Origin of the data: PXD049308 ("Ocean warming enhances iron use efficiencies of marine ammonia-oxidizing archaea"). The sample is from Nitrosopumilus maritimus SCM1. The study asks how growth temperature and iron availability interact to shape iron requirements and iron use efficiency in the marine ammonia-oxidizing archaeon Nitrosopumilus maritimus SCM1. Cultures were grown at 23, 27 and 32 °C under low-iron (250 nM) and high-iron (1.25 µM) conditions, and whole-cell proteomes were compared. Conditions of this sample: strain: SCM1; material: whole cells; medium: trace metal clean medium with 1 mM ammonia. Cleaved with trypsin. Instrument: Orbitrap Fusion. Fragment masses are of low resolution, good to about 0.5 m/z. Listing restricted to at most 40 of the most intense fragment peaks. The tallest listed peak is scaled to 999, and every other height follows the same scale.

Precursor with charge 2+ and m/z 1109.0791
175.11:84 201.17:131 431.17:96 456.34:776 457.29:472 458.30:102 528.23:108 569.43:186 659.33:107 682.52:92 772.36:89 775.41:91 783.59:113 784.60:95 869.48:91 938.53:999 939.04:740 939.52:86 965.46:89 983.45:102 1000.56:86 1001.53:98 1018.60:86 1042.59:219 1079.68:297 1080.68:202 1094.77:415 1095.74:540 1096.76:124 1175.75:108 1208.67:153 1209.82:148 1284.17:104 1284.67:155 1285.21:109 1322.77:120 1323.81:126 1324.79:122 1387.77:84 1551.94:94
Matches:
- LLDPPLHEFLPNPEELSEK [tentative]
Neutral mass: 2216.144 Da
Assignments:
  569.43 y10-H2O++
  938.53 y16++
  1042.59 y9
  1175.75 b10
  1284.67 y11-H2O